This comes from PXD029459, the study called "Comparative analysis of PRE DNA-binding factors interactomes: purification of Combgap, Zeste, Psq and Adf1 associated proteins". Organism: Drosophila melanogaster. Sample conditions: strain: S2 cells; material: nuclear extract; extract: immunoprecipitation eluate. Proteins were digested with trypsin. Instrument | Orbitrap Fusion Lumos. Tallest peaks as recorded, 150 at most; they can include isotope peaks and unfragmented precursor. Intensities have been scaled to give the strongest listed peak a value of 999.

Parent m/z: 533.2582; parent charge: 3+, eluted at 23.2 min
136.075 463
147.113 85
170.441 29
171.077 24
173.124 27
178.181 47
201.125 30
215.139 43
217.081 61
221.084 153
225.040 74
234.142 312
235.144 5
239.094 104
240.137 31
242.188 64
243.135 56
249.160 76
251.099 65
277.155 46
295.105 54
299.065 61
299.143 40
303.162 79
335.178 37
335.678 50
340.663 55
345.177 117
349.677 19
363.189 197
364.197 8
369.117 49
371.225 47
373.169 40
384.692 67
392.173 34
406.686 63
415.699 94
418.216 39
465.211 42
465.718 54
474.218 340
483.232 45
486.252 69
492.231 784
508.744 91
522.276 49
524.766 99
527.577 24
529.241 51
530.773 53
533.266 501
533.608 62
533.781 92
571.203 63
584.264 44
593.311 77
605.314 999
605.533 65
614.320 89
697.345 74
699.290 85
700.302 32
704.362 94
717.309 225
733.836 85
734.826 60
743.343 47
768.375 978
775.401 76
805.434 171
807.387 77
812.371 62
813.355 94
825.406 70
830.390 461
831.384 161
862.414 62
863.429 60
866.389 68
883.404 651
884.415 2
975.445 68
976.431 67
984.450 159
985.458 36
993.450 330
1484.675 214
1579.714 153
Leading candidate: IKEDQTDYLEESK
Assignment confidence: almost certain, 99%
PTMs: none | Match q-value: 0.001 | Protein match: Heat shock protein 83 (Hsp83, P02828) | Position in protein: 178-190 | Species: Drosophila melanogaster | Observed mass: 1596.753 Da | Cleavage: one end was not made by the enzyme | Order taken from the database: none
Annotation: 147.113 = y1 | 234.142 = y2 | 363.189 = y3 | 492.231 = y4 | 605.314 = y5 | 303.162 = y5^2 | 768.375 = y6 | 384.692 = y6^2 | 883.404 = y7 | 984.450 = y8 | 1484.675 = y12 | 242.188 = b2 | 371.225 = b3 | 486.252 = b4 | 614.320 = b5 | 830.390 = b7 | 415.699 = b7^2 | 993.450 = b8 | 345.177 = y3-H2O | 474.218 = y4-H2O | 733.836 = y12-H2O^2 | 299.143 = b5-NH3^2 | 697.345 = b6-H2O | 812.371 = b7-H2O | 813.355 = b7-NH3 | 975.445 = b8-H2O | 976.431 = b8-NH3 | 527.577 = precursor-NH3^3 | 215.139 = LE-CO internal | 217.081 = TD internal | 243.135 = LE internal | 249.160 = YL-CO internal | 277.155 = YL internal | 373.169 = KED internal | 136.075 = Y immonium | 235.144 = y2 isotope | 884.415 = y7 isotope | 985.458 = y8 isotope